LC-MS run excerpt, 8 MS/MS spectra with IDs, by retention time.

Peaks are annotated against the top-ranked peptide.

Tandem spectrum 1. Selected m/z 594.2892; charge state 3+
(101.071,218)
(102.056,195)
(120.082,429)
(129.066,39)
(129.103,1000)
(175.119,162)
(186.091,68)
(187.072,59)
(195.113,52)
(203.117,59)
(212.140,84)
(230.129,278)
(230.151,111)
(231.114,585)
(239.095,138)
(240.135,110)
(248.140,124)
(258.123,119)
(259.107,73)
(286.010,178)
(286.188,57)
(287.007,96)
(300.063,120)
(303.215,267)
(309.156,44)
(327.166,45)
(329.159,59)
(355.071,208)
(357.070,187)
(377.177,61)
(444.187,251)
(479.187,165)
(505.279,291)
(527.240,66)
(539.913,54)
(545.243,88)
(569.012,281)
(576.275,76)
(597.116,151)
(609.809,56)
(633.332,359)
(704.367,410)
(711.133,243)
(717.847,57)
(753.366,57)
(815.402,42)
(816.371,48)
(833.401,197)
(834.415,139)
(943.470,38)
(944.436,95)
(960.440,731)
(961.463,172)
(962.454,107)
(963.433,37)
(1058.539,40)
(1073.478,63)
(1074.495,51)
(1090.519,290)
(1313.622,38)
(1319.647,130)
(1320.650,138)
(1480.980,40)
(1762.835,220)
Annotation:
mz,ion
303.215,y2 +RK
505.279,y4 +SD
633.332,y5 +Q
704.367,y6 +A
833.401,y7 +E
961.463,y8 +Q
1090.519,y9 +E
609.809,y10^2 +K
1319.647,y11 +T
717.847,y12^2 +D
753.366,y13^2 +A
129.103,y1-18
286.188,y2-17
815.402,y7-18
816.371,y7-17
943.470,y8-18
944.436,y8-17
1073.478,y9-17
258.123,b2-18
259.107,b2-17
329.159,b3-18
444.187,b4-18
545.243,b5-18
101.071,a1
248.140,a2
102.056,imm(E)
120.082,imm(F)
1320.650,y11 iso1
Candidate: QFADTKEQEAQSDRK [confident]
Calculated monoisotopic mass: 1779.8388 Da; Precursor mass error: +3.9 ppm; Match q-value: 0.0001; Protein match: P83100 family protein (HMPREF9195_00864, A0AA87NV34); Precursor neutral mass: 1779.846 Da

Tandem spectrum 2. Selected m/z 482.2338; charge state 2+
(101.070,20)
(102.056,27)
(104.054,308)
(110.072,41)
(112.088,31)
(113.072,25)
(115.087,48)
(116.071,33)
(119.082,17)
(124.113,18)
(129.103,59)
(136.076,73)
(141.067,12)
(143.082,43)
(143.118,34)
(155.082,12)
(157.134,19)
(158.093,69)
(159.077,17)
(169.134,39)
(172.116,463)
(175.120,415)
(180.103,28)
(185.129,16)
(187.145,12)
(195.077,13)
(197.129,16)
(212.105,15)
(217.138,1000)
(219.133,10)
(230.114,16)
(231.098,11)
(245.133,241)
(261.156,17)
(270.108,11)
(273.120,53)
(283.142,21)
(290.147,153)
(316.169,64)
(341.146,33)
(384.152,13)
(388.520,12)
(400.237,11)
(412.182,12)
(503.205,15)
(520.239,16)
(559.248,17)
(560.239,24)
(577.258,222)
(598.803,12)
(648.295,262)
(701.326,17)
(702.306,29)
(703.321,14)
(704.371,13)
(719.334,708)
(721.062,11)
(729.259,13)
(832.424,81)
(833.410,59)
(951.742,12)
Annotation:
mz,ion
175.120,y1 +R
290.147,y2 +D
520.239,y4 +TE
577.258,y5 +G
648.295,y6 +A
719.334,y7 +A
832.424,y8 +L
245.133,b2 +ML
316.169,b3 +A
158.093,y1-17
273.120,y2-17
559.248,y5-18
560.239,y5-17
701.326,y7-18
702.306,y7-17
217.138,a2
115.087,internal AA-28
141.067,internal GT-18
143.082,internal AA
157.134,internal LA-28
159.077,internal GT
185.129,internal LA
212.105,internal AGT-18
230.114,internal AGT
231.098,internal TE
102.056,imm(E)
104.054,imm(M)
112.088,imm(R-17)
Candidate: MLAAGTEDR [confident]
Calculated monoisotopic mass: 962.4491 Da; Precursor mass error: +4.1 ppm; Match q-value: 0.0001; Protein match: DEAD/DEAH box helicase (HMPREF9195_00207, A0AA87NS39); Precursor neutral mass: 962.453 Da

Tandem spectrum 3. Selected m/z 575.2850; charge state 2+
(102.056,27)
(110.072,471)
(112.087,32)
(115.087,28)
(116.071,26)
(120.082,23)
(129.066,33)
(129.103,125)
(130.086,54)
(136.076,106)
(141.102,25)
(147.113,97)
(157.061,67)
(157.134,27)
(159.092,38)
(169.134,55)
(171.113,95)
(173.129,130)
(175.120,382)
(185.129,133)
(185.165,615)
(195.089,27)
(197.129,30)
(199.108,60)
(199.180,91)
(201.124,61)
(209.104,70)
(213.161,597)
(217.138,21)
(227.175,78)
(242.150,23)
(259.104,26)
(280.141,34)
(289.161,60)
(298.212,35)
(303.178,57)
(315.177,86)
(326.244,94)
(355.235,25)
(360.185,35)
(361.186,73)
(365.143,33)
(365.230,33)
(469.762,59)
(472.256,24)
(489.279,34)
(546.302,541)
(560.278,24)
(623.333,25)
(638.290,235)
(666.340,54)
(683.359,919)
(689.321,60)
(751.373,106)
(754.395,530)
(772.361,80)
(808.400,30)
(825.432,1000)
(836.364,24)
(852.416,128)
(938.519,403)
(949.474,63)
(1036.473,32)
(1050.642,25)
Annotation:
mz,ion
175.120,y1 +R
303.178,y2 +Q
560.278,y4 +QE
689.321,y5 +E
836.364,y6 +M(+15.99)
1036.473,y8 +SL
201.124,b2 +LS
772.361,y6-64
173.129,a2
102.056,imm(E)
112.087,imm(R-17)
Candidate: LSLM(+15.99)EQEQR [fairly confident]
Calculated monoisotopic mass: 1148.5496 Da; Precursor mass error: +5.1 ppm; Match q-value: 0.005; Protein match: Efflux transporter, RND family, MFP subunit (HMPREF9195_01036, A0AA87NSP7); Precursor neutral mass: 1148.555 Da

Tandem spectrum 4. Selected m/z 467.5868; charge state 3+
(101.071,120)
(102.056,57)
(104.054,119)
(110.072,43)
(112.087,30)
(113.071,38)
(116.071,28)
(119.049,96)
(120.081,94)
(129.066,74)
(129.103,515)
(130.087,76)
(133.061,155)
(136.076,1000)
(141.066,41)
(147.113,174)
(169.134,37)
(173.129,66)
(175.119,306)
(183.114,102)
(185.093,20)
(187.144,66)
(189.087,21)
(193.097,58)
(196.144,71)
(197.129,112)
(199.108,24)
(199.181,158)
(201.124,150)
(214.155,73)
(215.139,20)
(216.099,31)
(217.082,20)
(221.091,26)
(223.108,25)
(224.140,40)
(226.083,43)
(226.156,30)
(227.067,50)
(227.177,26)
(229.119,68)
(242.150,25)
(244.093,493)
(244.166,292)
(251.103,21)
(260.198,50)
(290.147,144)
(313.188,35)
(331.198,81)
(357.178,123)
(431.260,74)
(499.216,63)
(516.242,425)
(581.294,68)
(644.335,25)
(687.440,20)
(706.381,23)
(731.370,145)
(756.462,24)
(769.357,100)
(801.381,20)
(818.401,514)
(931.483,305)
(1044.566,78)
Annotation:
mz,ion
175.119,y1 +R
290.147,y2 +D
516.242,y4 +PE
644.335,y5 +K
731.370,y6 +S
818.401,y7 +S
931.483,y8 +L
1044.566,y9 +I
229.119,b2 +ID
357.178,b3 +Q
499.216,y4-17
801.381,y7-17
201.124,a2
313.188,internal SKP
101.071,imm(Q)
102.056,imm(E)
112.087,imm(R-17)
Candidate: IDQILSSKPEDR [confident]
Calculated monoisotopic mass: 1399.7307 Da; Precursor mass error: +5.6 ppm; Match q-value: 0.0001; Precursor neutral mass: 1399.739 Da

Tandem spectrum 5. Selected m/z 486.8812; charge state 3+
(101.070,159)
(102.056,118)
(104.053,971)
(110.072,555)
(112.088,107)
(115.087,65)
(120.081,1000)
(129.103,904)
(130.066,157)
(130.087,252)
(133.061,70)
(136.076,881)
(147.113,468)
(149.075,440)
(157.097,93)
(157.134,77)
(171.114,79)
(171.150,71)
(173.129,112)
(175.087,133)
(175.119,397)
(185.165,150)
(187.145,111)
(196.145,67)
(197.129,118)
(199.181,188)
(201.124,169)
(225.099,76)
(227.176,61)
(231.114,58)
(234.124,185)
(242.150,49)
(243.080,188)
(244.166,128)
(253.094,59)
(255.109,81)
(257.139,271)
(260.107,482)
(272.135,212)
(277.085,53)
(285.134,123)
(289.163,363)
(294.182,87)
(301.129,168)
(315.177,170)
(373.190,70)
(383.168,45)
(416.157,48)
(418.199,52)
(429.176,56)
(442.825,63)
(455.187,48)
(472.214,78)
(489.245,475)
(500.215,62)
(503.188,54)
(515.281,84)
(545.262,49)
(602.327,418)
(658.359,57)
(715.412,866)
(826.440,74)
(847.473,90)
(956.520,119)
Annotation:
mz,ion
147.113,y1 +K
294.182,y2 +F
301.129,b2 +YH
416.157,b3 +D
503.188,b4 +S
129.103,y1-18
130.087,y1-17
102.056,imm(E)
104.053,imm(M)
110.072,imm(H)
120.081,imm(F)
136.076,imm(Y)
Candidate: YHDSADSIEM(+15.99)FK [fairly confident]
Calculated monoisotopic mass: 1457.6133 Da; Precursor mass error: +5.8 ppm; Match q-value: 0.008; Protein match: CMP/dCMP-type deaminase domain-containing protein (HMPREF9195_01814, A0AA87TEC7); Precursor neutral mass: 1457.622 Da
Looks chimeric with: MQLIAENR [z=2] - y1 175.119, b2 260.107, y2 289.163, b3 373.190, y4 489.245, y5 602.327, y6 715.412

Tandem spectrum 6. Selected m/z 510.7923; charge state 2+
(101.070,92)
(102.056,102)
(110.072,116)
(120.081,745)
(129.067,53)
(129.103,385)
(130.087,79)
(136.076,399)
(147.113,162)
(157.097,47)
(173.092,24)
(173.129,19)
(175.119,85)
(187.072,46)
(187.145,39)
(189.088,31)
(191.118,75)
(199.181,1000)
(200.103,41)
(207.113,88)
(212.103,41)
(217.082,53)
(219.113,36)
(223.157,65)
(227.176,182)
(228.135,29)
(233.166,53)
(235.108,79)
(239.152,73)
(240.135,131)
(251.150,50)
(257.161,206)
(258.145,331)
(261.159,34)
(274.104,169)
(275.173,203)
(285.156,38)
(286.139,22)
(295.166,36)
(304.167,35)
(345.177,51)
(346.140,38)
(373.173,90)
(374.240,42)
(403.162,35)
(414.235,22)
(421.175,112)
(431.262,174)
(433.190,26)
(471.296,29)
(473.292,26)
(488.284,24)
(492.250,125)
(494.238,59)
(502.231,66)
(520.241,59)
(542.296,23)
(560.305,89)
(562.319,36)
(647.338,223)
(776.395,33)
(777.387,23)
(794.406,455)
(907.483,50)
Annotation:
mz,ion
147.113,y1 +K
275.173,y2 +Q
431.262,y4 +GV
560.305,y5 +E
794.406,y7 +FS
907.483,y8 +I
227.176,b2 +II
647.338,b6
129.103,y1-18
130.087,y1-17
257.161,y2-18
258.145,y2-17
414.235,y4-17
542.296,y5-18
776.395,y7-18
777.387,y7-17
199.181,a2
157.097,internal GV
187.072,internal EG
189.088,internal SE-28
207.113,internal FS-28
217.082,internal SE
228.135,internal VQ
233.166,internal IF-28
235.108,internal FS
261.159,internal IF
274.104,internal SEG
285.156,internal GVQ
286.139,internal EGV
373.173,internal SEGV
421.175,internal FSEG
101.070,imm(Q)
102.056,imm(E)
120.081,imm(F)
Candidate: IIFSEGVQK [confident]
Calculated monoisotopic mass: 1019.5651 Da; Precursor mass error: +4.8 ppm; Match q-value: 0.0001; Protein match: Dihydropyrimidinase (HMPREF9195_02030, A0AA87TE55); Precursor neutral mass: 1019.570 Da

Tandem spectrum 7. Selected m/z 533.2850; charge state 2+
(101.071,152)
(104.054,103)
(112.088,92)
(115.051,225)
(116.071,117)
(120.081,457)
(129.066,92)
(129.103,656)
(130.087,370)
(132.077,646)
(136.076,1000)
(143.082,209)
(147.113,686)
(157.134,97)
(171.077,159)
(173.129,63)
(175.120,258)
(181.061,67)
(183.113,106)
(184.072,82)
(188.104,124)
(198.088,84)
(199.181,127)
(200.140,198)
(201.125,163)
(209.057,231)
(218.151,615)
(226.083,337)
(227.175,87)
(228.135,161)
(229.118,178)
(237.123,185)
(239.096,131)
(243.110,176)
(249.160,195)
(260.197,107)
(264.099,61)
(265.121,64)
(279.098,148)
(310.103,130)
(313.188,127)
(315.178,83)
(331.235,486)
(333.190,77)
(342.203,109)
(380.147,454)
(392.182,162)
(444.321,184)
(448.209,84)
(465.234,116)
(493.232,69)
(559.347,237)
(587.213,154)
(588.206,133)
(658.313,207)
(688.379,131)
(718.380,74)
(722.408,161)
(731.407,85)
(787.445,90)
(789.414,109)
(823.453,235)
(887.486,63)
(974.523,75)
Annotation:
mz,ion
147.113,y1 +K
218.151,y2 +A
331.235,y3 +L
444.321,y4 +I
559.347,y5 +D
722.408,y6 +Y
823.453,y7 +T
243.110,b2 +NQ
129.103,y1-18
130.087,y1-17
200.140,y2-18
201.125,y2-17
226.083,b2-17
342.203,internal DIL
380.147,internal TYD
392.182,internal YDI
493.232,internal TYDI
101.071,imm(Q)
136.076,imm(Y)
Candidate: NQTYDILAK [confident]
Calculated monoisotopic mass: 1064.5502 Da; Precursor mass error: +4.9 ppm; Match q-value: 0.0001; Protein match: Glycosyltransferase subfamily 4-like N-terminal domain-containing protein (HMPREF9195_00265, A0AA87NNJ1); Precursor neutral mass: 1064.555 Da

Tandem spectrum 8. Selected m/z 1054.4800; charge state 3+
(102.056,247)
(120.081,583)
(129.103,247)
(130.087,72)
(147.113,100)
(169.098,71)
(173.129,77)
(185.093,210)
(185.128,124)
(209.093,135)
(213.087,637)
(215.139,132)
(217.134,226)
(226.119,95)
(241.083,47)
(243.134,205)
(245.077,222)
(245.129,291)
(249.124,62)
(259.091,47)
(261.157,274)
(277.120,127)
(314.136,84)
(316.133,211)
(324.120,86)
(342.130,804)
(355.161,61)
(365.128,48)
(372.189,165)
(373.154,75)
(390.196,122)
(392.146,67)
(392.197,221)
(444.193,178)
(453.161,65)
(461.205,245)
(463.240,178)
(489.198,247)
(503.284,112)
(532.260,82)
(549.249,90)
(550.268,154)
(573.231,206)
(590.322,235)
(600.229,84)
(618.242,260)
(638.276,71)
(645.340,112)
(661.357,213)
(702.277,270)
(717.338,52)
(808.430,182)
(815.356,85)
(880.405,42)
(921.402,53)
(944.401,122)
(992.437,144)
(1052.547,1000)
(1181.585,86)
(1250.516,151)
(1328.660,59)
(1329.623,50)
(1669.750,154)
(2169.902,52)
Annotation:
mz,ion
147.113,y1 +K
261.157,y2 +N
390.196,y3 +E
503.284,y4 +I
590.322,y5 +S
661.357,y6 +A
808.430,y7 +F
1052.547,y9 +PF
1181.585,y10 +E
1328.660,y11 +F
1669.750,y14 +PDE
185.128,b2 +IA
549.249,b5 +FGC(+57.02)
717.338,b7 +PA
921.402,b9 +M(+15.99)G
992.437,b10 +A
1250.516,b12 +EE
129.103,y1-18
130.087,y1-17
372.189,y3-18
316.133,internal PAM(+15.99)
324.120,internal EPD-18
342.130,internal EPD
365.128,internal FGC(+57.02)
373.154,internal PAM(+15.99)G
392.146,internal DEF
392.197,internal PFF
444.193,internal PAM(+15.99)GA
489.198,internal PDEF
550.268,internal PFFAS
618.242,internal PDEFE
102.056,imm(E)
120.081,imm(F)
Candidate: IAFGC(+57.02)PAM(+15.99)GAEELEPDEFEPFFASIENK [confident]
Calculated monoisotopic mass: 3160.4046 Da; Precursor mass error: +4.3 ppm; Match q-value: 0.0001; Protein match: Flavodoxin (HMPREF9195_01031, A0AA87TF87); Precursor neutral mass: 3160.418 Da

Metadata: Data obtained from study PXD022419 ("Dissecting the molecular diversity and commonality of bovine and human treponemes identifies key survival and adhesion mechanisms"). Experimental condition: organism: Treponema sp. T19; material: cell pellet. Peptides were produced with trypsin as the protease. Spectrometer: Q Exactive.